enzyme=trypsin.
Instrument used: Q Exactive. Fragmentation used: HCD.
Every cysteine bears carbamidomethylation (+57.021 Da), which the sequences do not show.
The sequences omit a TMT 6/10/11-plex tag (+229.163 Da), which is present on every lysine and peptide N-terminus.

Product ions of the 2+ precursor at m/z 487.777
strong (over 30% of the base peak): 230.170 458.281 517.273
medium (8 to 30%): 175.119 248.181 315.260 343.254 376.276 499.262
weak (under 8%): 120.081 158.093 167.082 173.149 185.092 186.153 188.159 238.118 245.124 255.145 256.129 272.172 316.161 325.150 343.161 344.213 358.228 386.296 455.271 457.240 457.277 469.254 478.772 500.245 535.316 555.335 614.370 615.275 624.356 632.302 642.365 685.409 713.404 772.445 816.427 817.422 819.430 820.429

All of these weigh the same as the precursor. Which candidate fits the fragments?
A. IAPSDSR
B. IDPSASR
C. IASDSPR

Answer: B (IDPSASR).

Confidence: very high
Annotated peaks:
y1-NH3 158.093
internal-PS-H2O 167.082
y1 175.119
internal-PS 185.092
whole tag 230.170
internal-PSA-H2O 238.118
y2-NH3 245.124
internal-PSA 256.129
a1 315.260
y3-NH3 316.161
internal-PSAS 343.161
b1 343.254
b2 458.281
p-H2O++ 478.772
y5-H2O 499.262
y5-NH3 500.245
y5 517.273
b3 555.335
a4 614.370
y6-NH3 615.275
b4-H2O 624.356
y6 632.302
b4 642.365
a5 685.409
b5 713.404